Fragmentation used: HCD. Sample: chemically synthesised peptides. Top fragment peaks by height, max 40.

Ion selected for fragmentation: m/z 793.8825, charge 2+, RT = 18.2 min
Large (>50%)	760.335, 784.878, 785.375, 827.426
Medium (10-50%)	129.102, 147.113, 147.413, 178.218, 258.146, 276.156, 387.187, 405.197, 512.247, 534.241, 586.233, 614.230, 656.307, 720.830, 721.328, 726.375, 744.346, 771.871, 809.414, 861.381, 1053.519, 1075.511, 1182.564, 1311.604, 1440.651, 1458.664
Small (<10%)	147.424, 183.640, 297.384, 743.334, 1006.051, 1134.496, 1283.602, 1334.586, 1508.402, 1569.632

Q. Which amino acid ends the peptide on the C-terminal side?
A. That is lysine (K).

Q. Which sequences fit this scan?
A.
1. PREETLTPEEEEK | secure

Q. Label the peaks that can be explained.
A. [(785.375, "precursor-NH3^2+"), (760.335, "y6"), (827.426, "b7"), (784.878, "precursor-H2O^2+"), (1311.604, "b11"), (276.156, "y2"), (1440.651, "b12"), (656.307, "b11^2+"), (721.328, "b12^2+ 13C"), (534.241, "y4"), (1182.564, "b10"), (1053.519, "b9"), (809.414, "b7-H2O"), (147.113, "y1"), (861.381, "y7"), (720.830, "b12^2+"), (405.197, "y3"), (258.146, "y2-H2O"), (726.375, "b6"), (614.230, "internal-PEEEE"), (129.102, "y1-H2O"), (512.247, "b4"), (1075.511, "y9"), (387.187, "y3-H2O")]

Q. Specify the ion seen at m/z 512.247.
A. The ion b4 gives the peak at m/z 512.247; it corresponds to the first 4 residues (PREE), charge 1+.